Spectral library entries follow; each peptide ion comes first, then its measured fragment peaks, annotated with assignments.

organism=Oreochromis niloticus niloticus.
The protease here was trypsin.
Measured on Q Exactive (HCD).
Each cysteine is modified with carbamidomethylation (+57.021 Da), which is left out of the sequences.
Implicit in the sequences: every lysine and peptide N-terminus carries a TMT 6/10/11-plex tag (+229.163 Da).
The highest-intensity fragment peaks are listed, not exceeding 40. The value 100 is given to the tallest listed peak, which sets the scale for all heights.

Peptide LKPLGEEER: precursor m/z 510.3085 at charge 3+
[102.055]=8[Imm-E]  [110.071]=27  [112.087]=9[Imm-R-NH3]  [115.087]=6  [116.071]=10
[120.081]=6  [136.076]=13  [158.092]=15[y1-NH3]  [173.149]=7  [175.119]=64[y1]
[176.159]=6  [186.153]=6  [188.159]=10  [230.170]=100[cleaved tag]  [248.180]=49
[301.207]=6  [304.161]=18[y2]  [336.762]=7  [343.253]=8[b1]  [345.197]=11
[350.759]=12[b2^2]  [371.737]=6  [376.275]=22  [427.741]=6  [433.297]=13
[472.317]=6  [495.286]=8  [496.279]=8  [532.365]=7  [548.859]=10[b6^2]
[594.357]=11  [613.382]=9[b7^2]  [685.899]=14  [686.397]=18  [757.476]=7
[829.404]=11[y7]  [859.526]=7  [860.526]=12  [861.531]=15  [862.535]=15
Match probability: 99%

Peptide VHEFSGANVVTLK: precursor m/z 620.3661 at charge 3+
[102.056]=9[Imm-E]  [110.072]=47[Imm-H]  [120.081]=26[Imm-F]  [136.076]=24  [175.119]=15
[183.150]=15  [186.124]=10  [198.088]=9  [230.171]=69[cleaved tag]  [248.181]=25
[298.174]=21[b3^2]  [325.188]=19  [329.239]=14[b1]  [343.255]=8  [357.711]=14
[371.708]=18[b4^2]  [376.276]=91[y1]  [406.219]=18[b5-H2O^2]  [415.224]=17[b5^2]  [434.730]=36[b6-H2O^2]
[438.271]=8  [443.736]=56[b6^2]  [465.256]=11  [466.299]=24[b2]  [473.330]=71
[479.254]=46[b7^2]  [489.361]=42[y2]  [513.765]=18  [522.278]=15  [536.276]=68[b8^2]
[585.810]=17[b9^2]  [586.414]=16  [590.409]=100[y3]  [595.342]=31[b3]  [689.478]=59[y4]
[742.411]=13[b4]  [788.547]=7[y5]  [886.463]=8[b6]  [957.501]=12[b7]  [1071.542]=17[b8]
Match probability: 99%

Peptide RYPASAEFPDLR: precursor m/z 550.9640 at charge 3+
[101.071]=4  [102.055]=10[Imm-E]  [110.071]=29  [112.087]=5[Imm-R-NH3]  [115.087]=5
[116.071]=5  [120.081]=44[Imm-F]  [136.076]=10[Imm-Y]  [156.113]=7  [158.092]=10[y1-NH3]
[175.119]=35[y1]  [187.108]=8  [193.639]=5[b1^2]  [213.087]=15[int. PD]  [230.170]=24[cleaved tag]
[231.097]=5  [248.180]=34  [250.645]=4[y4^2]  [271.176]=9[y2-NH3]  [288.203]=100[y2]
[301.207]=5  [345.217]=6  [369.245]=4  [376.275]=10  [388.735]=5
[402.732]=4[b5^2]  [424.253]=6  [438.250]=4[b6^2]  [456.613]=5  [488.774]=11
[500.282]=6[y4]  [502.771]=25[b7^2]  [532.308]=12[b2-NH3]  [562.309]=4  [576.305]=10[b8^2]
[647.351]=5[y5]  [682.345]=16[b10^2]  [687.363]=5  [976.541]=5[a7]  [1004.536]=7[b7]
Match probability: 99%